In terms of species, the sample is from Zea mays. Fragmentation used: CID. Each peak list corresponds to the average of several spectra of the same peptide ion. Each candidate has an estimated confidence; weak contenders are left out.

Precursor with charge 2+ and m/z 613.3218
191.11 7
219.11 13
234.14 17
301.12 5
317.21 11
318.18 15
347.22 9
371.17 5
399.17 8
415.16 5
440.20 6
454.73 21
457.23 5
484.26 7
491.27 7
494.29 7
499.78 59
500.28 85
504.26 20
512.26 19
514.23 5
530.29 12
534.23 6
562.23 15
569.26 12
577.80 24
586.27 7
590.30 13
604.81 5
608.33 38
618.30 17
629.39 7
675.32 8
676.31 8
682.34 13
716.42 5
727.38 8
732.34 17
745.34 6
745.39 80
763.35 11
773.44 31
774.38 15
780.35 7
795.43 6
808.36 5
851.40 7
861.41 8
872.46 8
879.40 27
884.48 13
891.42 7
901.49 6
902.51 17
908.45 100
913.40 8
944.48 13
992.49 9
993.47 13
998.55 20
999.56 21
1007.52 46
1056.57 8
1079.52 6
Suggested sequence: AFVYHNFLSK (0.99)
Elemental formula: C60H84N14O14
Theoretical neutral mass: 1224.6291 Da
Share of listed intensity explained: 55%
Peak annotations: a2+ 191.11, b2+ 219.11, y2+ 234.14, internal-YH 301.12, b3+ 318.18, y3+ 347.22, internal-HNF 399.17, internal-YHN 415.16, b7++ 440.20, y7++ 454.73, y4+ 494.29, y8++ 504.26, internal-HNFL 512.26, internal-VYHN 514.23, internal-YHNF 562.23, y9++ 577.80, a5+ 590.30, precursor-NH3++ 604.81, y5+ 608.33, b5+ 618.30, y6-H2O+ 727.38, b6+ 732.34, y6+ 745.39, a7+ 851.40, b7+ 879.40, y7-NH3+ 891.42, y7+ 908.45, b8+ 992.49, y8+ 1007.52, b9+ 1079.52